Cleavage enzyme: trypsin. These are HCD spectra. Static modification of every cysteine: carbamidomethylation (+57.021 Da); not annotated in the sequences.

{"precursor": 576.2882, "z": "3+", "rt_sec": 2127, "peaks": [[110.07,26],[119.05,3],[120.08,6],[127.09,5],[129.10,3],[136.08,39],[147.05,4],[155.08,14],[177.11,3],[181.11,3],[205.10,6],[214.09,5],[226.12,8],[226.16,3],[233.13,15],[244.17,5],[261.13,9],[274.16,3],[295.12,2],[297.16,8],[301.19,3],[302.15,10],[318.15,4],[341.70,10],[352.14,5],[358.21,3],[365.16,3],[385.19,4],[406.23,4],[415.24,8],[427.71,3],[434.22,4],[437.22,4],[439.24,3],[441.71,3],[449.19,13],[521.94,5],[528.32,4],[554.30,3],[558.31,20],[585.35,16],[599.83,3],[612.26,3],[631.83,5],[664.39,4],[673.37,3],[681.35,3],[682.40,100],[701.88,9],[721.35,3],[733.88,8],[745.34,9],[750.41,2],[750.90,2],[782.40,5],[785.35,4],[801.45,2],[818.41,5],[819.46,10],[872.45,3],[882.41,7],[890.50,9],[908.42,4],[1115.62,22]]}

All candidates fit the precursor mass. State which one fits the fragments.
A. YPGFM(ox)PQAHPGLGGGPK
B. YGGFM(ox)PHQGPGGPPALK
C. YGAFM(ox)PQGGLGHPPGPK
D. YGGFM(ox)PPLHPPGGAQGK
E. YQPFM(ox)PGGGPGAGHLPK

A

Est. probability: 99%
Labelled peaks: y2 = 244.17 | y3 = 301.19 | y4 = 358.21 | y5 = 415.24 | y6 = 528.32 | y7 = 585.35 | y8 = 682.40 | y8++ = 341.70 | y9 = 819.46 | y10 = 890.50 | y12 = 1115.62 | y12++ = 558.31 | y13++ = 631.83 | y15++ = 733.88 | y16++ = 782.40 | y16+++ = 521.94 | b2 = 261.13 | b3 = 318.15 | b5 = 612.26 | b8 = 908.42 | y1-H2O = 129.10 | y2-H2O = 226.16 | y13-CH4SO++ = 599.83 | y15-CH4SO++ = 701.88 | y16-CH4SO++ = 750.41 | a2 = 233.13 | internal PG-CO = 127.09 | internal PG = 155.08 | internal GF-CO = 177.11 | internal GF = 205.10 | internal PQ = 226.12 | internal FM(ox) = 295.12 | internal PQA = 297.16 | internal PGF = 302.15 | internal GFM(ox) = 352.14 | internal PQAH = 434.22 | internal PGLGGG = 439.24 | internal PGFM(ox) = 449.19 | immonium H = 110.07 | immonium F = 120.08 | immonium Y = 136.08